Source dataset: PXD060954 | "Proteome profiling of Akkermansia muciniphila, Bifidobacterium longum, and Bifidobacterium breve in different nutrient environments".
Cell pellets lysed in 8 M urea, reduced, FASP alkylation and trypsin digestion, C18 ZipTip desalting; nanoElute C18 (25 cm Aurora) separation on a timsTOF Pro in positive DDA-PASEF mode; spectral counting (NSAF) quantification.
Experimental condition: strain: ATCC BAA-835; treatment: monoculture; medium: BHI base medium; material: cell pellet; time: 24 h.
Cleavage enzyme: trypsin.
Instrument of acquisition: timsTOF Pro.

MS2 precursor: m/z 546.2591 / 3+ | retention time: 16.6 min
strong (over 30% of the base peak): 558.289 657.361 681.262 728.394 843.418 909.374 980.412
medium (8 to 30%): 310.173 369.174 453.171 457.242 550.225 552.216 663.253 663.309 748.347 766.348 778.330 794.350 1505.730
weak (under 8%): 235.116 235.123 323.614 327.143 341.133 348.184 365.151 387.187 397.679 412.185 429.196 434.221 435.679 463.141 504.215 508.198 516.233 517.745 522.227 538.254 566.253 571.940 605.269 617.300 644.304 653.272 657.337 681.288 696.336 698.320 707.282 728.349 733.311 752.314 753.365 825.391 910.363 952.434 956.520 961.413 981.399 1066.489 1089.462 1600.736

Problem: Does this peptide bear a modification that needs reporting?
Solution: Modifications to report: none.

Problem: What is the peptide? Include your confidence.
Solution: MPHGEELDAVTFYK
Probability: 99%
Not ruled out: nothing close

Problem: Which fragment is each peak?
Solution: internal PH 235.12, y2 310.17, b6(2+) 341.13, internal DAVT 387.19, b7(2+) 397.68, internal TFY 412.19, internal GEEL 429.20, internal HGEE 453.17, y3 457.24, internal PHGEE 550.23, b5 552.22, y4 558.29, a6 653.27, y5 657.36, b6-18 663.25, internal PHGEEL 663.31, b6 681.26, y12-17(2+) 696.34, y6 728.39, y13(2+) 753.37, a7 766.35, b7 794.35, y7 843.42, b8 909.37, y8 956.52, b9 980.41, y13 1505.73

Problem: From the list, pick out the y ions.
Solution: y2, y3, y4, y5, y6, y7, y8 and y13.